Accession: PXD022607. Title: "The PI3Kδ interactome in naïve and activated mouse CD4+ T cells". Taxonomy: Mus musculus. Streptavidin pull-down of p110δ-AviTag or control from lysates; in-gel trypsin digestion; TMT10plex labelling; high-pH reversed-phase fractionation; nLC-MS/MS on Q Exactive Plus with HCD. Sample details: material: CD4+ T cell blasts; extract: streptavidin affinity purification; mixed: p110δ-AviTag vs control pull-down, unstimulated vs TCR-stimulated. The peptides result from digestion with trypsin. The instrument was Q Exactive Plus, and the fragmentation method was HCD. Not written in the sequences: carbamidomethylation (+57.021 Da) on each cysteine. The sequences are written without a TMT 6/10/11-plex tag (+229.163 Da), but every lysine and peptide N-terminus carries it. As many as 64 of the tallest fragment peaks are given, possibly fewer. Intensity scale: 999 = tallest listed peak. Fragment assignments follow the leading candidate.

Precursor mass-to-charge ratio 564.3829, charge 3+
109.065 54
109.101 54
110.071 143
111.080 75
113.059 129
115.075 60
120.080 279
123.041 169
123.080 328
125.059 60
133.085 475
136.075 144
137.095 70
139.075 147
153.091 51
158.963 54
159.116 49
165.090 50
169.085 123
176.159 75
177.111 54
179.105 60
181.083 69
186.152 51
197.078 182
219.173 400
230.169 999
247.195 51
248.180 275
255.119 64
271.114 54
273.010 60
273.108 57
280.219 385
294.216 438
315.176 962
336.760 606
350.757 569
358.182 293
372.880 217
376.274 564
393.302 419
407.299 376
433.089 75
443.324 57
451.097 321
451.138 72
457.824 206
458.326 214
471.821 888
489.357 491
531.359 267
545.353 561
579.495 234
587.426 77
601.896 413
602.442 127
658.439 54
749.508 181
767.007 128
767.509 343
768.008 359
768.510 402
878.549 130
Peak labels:
- 120.080: imm(F)
- 230.169: whole tag
- 294.216: b1++
- 350.757: b2++
- 376.274: y1
- 407.299: b3++
- 471.821: b4++
- 489.357: y2
- 545.353: b5++
- 587.426: b1
- 601.896: b6++
- 602.442: y3
- 658.439: b7++
- 749.508: y4
- 878.549: y5
Top hit: KLIEFLLK [99%]
Modified residues: only the fixed ones
Chemical formula: C74[13C]12H146N13[15N]3O17
Mass error: -5.7 ppm
Share of listed intensity explained: 40%
Cleavages seen: 7 of 7
From protein: Serine/threonine-protein phosphatase 6 regulatory subunit 3 (Ppp6r3, Q922D4)
Observed mass: 1690.127 Da
Order not shown by the fragments: none